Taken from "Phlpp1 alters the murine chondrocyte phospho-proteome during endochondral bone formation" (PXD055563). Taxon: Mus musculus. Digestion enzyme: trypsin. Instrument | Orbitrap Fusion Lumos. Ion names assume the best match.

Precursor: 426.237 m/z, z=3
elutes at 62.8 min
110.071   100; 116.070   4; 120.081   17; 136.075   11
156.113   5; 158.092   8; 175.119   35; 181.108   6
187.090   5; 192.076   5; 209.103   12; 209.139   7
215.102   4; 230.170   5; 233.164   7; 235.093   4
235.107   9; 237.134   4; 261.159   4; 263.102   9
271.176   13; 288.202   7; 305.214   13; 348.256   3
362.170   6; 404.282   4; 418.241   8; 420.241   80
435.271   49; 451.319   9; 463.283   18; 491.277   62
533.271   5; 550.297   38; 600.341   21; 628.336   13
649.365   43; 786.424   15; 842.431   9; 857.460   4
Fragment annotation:
- 175.119: y1
- 288.202: y2
- 435.271: y3
- 550.297: y4
- 649.365: y5
- 786.424: y6
- 857.460: y7
- 420.241: b1
- 491.277: b2
- 628.336: b3
- 842.431: b5
- 158.092: y1-17
- 271.176: y2-17
- 418.241: y3-17
- 533.271: y4-17
- 463.283: a2
- 600.341: a3
- 181.108: internal AH-28
- 209.103: internal AH
- 209.139: internal HV-28
- 215.102: internal VD
- 233.164: internal FL-28
- 235.107: internal DF-28
- 237.134: internal HV
- 261.159: internal FL
- 263.102: internal DF
- 362.170: internal VDF
- 110.071: immonium H
- 120.081: immonium F
- 305.214: tag ion
Putative peptide: [TMTpro]-DAHVDFLR (99%)
Modified residues: a TMTpro tag on the N-terminus | Chemical formula: C51[13C]7H90N14[15N]2O16 | Theoretical neutral mass: 1275.6896 Da | Share of listed intensity explained: 92% | Backbone bonds with an ion: 7 of 7 | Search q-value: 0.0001 | Source protein: Integrator complex subunit 13 (IntS13, Q8QZV7) | Location: 288-295 | Organism: Mus musculus